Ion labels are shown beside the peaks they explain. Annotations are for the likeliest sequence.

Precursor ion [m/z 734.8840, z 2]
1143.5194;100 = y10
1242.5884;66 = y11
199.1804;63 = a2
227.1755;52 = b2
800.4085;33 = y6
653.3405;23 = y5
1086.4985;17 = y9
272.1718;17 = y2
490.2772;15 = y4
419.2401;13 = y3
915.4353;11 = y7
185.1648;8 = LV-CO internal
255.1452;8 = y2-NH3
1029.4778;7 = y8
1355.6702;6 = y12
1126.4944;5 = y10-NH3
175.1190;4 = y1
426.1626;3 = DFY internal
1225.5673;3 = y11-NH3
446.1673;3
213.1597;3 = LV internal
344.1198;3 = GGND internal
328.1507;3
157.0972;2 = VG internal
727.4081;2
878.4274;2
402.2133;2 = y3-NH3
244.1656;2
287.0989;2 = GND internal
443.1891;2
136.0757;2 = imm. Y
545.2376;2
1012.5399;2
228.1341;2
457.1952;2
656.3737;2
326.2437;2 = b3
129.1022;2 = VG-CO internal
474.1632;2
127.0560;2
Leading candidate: ILVGGNDFYAFPR 99%
Share of listed intensity explained: 94%
Backbone bonds with an ion: 12 of 12
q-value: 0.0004
Precursor neutral mass: 1467.753 Da

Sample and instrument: Proteins were cut into peptides with trypsin. Precursors were fragmented using HCD; instrument: Orbitrap Fusion.